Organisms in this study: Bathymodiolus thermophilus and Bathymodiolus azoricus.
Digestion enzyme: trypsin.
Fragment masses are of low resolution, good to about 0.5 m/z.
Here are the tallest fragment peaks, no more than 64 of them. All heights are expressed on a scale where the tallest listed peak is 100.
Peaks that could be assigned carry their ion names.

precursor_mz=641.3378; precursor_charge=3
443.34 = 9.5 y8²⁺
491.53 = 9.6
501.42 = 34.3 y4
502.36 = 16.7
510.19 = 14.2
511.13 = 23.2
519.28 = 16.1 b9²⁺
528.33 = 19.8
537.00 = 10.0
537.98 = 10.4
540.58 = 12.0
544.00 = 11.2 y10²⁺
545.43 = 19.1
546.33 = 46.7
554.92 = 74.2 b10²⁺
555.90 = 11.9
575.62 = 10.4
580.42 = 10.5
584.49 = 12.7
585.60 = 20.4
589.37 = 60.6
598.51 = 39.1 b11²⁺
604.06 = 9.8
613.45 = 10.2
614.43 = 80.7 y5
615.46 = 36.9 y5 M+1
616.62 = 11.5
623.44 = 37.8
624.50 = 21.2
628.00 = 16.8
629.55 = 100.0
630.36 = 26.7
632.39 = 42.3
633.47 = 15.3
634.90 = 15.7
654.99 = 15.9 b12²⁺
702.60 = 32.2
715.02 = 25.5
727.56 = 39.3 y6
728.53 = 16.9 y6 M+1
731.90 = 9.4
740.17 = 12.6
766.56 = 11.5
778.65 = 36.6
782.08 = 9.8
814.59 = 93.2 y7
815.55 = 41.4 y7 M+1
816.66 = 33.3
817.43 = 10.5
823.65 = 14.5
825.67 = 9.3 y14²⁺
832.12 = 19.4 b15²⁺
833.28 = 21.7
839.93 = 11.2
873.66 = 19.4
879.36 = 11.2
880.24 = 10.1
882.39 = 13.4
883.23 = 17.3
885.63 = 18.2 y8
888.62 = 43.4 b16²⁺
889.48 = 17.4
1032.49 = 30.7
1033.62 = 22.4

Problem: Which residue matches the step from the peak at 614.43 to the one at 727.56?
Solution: Measured gap 113.13 versus residue mass 113.08: a match to leucine or isoleucine (L/I).

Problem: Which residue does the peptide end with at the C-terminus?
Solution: Lysine, symbol K.

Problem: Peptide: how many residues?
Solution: 17 residues long.

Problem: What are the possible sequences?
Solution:
1. SANERDYSNASIIQIIK: near certain

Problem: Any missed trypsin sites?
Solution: 1, after R5.

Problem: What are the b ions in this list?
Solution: b9, b10, b11, b12, b15 and b16.